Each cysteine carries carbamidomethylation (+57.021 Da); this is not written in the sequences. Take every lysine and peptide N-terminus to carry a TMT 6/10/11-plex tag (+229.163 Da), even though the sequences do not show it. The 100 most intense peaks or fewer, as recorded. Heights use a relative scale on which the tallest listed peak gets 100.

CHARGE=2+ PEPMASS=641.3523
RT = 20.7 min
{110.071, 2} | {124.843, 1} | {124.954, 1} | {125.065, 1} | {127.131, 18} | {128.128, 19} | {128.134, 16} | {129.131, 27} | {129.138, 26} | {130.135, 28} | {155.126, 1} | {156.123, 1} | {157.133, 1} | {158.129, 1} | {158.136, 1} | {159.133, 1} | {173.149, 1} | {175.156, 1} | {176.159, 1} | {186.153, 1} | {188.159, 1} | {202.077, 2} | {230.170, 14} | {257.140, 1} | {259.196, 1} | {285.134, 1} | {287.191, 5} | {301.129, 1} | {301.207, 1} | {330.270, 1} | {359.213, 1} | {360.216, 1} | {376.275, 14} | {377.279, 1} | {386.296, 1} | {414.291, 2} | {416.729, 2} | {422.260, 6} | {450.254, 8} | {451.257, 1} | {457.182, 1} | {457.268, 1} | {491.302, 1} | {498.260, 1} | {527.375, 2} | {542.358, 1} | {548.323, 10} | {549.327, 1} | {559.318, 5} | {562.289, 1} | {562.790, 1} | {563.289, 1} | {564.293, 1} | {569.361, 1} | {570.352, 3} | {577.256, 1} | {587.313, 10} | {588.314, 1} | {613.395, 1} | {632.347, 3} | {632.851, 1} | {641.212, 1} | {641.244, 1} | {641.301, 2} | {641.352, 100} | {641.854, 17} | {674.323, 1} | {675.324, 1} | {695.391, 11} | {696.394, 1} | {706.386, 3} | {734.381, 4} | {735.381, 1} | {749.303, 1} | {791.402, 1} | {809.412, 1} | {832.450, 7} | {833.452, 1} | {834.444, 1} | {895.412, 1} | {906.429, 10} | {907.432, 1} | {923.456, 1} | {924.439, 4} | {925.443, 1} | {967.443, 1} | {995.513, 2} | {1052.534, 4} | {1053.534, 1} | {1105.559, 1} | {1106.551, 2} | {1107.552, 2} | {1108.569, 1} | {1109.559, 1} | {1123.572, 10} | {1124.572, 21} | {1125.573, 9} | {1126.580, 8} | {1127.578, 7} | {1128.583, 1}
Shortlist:
  GYHFGDK, 99%
PTMs: only the fixed ones | Calculated monoisotopic mass: 1280.6919 Da | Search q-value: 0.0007 | Order not fixed by the main ion series: none
What each peak is: 110.07: H immonium, 127.13: tag reporter, 128.13: tag reporter, 128.13: tag reporter, 129.13: tag reporter, 129.14: tag reporter, 130.14: tag reporter, 230.17: intact tag, 257.14: int. HF-CO, 259.20: a(1), 285.13: int. HF, 287.19: b(1), 301.13: int. YH, 376.28: y(1), 377.28: y(1) isotope, 416.73: y(5)²⁺, 422.26: a(2), 450.25: b(2), 451.26: b(2) isotope, 457.18: int. HFGD, 491.30: y(2), 498.26: y(6)²⁺, 548.32: y(3), 549.33: y(3) isotope, 559.32: a(3), 587.31: b(3), 588.31: b(3) isotope, 632.35: precursor-H2O²⁺, 632.85: precursor-H2O²⁺ isotope, 641.35: precursor²⁺, 641.85: precursor²⁺ isotope, 695.39: y(4), 696.39: y(4) isotope, 706.39: a(4), 734.38: b(4), 735.38: b(4) isotope, 791.40: b(5), 832.45: y(5), 833.45: y(5) isotope, 906.43: b(6), 907.43: b(6) isotope, 995.51: y(6)

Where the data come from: Material from Chryseobacterium sp. P567 was analysed. Proteolysis was carried out with trypsin. Acquired on Orbitrap Exploris 480 with HCD.